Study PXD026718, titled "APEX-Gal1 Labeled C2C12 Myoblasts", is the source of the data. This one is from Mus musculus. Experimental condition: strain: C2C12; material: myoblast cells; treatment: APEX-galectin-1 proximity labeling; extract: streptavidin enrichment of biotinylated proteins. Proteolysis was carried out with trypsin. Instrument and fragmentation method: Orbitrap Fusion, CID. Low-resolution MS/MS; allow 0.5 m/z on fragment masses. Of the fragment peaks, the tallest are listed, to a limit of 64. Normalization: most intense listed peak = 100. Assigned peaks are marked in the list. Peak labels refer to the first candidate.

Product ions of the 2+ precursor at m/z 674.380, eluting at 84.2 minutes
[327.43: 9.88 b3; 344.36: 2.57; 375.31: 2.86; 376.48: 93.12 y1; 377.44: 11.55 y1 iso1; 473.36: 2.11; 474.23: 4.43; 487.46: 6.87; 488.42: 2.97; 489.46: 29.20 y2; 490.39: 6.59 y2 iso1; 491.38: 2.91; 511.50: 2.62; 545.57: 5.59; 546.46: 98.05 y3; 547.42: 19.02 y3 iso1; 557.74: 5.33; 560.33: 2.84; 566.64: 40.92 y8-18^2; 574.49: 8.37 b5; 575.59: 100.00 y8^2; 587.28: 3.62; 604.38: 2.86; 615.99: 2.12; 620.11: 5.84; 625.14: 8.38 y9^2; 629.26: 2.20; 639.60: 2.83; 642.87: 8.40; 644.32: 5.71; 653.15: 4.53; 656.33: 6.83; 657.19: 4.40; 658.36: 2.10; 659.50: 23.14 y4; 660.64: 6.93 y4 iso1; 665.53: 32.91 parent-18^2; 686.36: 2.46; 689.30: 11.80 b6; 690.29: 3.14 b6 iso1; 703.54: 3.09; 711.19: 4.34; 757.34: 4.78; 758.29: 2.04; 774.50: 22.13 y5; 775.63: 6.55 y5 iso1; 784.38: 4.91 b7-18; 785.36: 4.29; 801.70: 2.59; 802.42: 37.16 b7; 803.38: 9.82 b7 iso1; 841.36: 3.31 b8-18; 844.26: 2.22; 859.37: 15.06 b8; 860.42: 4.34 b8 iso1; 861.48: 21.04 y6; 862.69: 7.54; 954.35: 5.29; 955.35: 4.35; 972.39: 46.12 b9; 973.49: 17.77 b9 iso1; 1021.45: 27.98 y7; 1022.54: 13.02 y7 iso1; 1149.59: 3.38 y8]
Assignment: VVQC(cam)SDLGLK(tmt) - very high, 99%
Mods: carbamidomethylation on C4 and a TMT 6/10/11-plex tag on K10; Backbone bonds with an ion: 9 of 9; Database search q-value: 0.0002; From protein: Biglycan (Bgn, P28653); Location: 74-83